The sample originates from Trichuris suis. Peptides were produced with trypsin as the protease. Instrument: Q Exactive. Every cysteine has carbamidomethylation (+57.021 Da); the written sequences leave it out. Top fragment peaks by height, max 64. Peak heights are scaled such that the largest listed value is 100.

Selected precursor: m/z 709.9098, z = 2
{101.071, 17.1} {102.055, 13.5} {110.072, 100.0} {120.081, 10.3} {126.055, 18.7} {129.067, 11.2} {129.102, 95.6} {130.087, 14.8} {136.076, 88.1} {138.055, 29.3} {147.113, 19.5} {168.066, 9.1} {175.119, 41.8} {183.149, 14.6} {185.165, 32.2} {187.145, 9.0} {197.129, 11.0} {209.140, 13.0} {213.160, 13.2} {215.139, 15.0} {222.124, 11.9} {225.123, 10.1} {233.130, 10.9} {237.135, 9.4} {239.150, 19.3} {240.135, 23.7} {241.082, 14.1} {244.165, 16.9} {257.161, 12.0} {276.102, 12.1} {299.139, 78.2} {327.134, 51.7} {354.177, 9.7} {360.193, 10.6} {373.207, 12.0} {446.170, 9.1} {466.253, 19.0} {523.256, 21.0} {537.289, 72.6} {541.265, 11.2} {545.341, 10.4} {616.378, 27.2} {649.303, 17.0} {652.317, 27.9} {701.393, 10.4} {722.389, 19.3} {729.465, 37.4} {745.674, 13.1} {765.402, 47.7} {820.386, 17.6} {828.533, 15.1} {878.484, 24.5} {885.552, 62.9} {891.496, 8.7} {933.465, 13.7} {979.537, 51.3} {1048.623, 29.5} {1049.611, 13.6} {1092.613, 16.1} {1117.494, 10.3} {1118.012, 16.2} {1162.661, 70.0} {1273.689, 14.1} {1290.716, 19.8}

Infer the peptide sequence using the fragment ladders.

A neutral mass of 1417.805 Da follows from the precursor at m/z 709.9098 with charge 2+.

y series, C-terminal end first, starting from the mass of water plus a proton (19.018):
y1 175.119: +156.101 = R
y? 545.341: +370.222 = a gap, not read here
y? 616.378: +71.037 = A
y? 729.465: +113.087 = L/I
y? 828.533: +99.068 = V
y? 885.552: +57.019 = G
y? 1048.623: +163.071 = Y
y? 1162.661: +114.038 = N
y? 1290.716: +128.055 = Q
MH+ - last y ion: 128.10 = K

Sequence with mass gaps: KQNYGVLA<gap 370.222>R. L = Leu or Ile.

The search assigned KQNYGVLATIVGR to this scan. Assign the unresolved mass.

370.222 Da is TIVG, whose residues add up to 370.222.
Calculated mass 1417.804 Da; observed 1417.805 Da.

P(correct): 99%
Labelled peaks:
mz,ion
136.08,Y immonium
1162.66,y11
885.55,y9
175.12,y1
729.47,y7
1048.62,y10
616.38,y6
240.14,b2-NH3
1290.72,y12
239.15,b2-H2O
101.07,Q immonium
828.53,y8
1273.69,y12-NH3
257.16,b2
545.34,y5
701.39,precursor-NH3^2+
354.18,b3-NH3